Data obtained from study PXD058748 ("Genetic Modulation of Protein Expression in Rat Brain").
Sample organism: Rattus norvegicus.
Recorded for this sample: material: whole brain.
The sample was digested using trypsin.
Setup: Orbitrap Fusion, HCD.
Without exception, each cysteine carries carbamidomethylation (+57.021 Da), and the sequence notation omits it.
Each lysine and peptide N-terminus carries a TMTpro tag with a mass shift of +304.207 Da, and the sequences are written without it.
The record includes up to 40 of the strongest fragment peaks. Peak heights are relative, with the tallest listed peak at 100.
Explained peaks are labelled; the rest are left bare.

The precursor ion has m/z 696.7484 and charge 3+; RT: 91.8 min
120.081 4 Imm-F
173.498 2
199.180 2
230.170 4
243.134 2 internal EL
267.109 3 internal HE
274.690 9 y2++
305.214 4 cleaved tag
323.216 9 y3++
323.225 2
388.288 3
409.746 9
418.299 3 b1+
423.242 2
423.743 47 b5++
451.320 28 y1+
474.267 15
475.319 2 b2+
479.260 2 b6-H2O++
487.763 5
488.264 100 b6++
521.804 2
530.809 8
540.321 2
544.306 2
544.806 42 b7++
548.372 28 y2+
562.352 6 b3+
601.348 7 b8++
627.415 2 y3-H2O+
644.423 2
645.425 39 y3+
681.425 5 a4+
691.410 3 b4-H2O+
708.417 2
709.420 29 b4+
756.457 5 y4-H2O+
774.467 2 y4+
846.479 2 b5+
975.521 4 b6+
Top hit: LGSFHELLLEPPK
Certainty: 99%
Modified residues: only the fixed ones
Calculated monoisotopic mass: 2087.2276 Da
Matched intensity: 86%
Bonds covered: 12 of 12
Protein: Protein phosphatase 6, regulatory subunit 3 (Ppp6r3, A0ABK0LZ23)
Location: 313-325
Organism: Rattus norvegicus
Precursor neutral mass: 2087.223 Da